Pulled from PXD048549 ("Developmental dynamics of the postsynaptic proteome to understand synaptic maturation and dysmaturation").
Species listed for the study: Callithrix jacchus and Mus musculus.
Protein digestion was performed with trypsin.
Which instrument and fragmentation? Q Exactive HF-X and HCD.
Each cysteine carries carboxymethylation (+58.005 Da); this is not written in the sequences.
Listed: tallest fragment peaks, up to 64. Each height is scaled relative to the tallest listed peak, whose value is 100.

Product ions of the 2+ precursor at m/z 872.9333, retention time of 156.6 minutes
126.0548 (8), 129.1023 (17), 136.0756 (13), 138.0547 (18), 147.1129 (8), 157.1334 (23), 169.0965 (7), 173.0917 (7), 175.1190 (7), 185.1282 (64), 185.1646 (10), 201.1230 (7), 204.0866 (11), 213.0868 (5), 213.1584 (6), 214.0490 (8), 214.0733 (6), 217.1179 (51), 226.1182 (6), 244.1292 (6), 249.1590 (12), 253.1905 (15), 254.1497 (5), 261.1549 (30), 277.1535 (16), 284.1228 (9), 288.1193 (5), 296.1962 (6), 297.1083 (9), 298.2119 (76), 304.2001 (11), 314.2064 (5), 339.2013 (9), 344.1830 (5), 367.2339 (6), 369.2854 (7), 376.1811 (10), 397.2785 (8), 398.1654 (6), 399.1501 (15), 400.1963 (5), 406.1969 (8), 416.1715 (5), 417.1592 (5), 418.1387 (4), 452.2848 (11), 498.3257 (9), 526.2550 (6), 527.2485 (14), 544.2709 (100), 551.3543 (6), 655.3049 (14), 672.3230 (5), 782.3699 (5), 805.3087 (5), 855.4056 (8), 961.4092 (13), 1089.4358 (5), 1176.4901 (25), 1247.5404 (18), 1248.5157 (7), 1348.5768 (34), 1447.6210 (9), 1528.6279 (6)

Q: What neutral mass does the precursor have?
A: In daltons, 1743.852, from (m/z − 1.00728) × 2.

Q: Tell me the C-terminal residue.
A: Lysine (K).

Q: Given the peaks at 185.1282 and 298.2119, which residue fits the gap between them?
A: It works out to 113.0837, which fits leucine or isoleucine (L/I) (residue mass 113.0841).

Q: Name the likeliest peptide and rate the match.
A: ALLVTASQCQQPADNK, 99%

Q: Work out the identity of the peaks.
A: 129.1023 y1-H2O | 147.1129 y1 | 157.1334 a2 | 169.0965 internal PA | 173.0917 internal TA | 185.1282 b2 | 185.1646 internal LV-CO | 201.1230 internal VT | 213.1584 internal LV | 226.1182 internal QP | 244.1292 y2-NH3 | 261.1549 y2 | 284.1228 internal PAD | 296.1962 internal LVT-H2O | 298.2119 b3 | 314.2064 internal LVT | 369.2854 a4 | 376.1811 y3 | 397.2785 b4 | 398.1654 internal PADN | 418.1387 internal QCQ | 498.3257 b5 | 526.2550 y5-H2O | 527.2485 y5-NH3 | 544.2709 y5 | 551.3543 b6-H2O | 655.3049 y6-NH3 | 672.3230 y6 | 782.3699 y7-H2O | 961.4092 y8 | 1176.4901 y10 | 1247.5404 y11 | 1348.5768 y12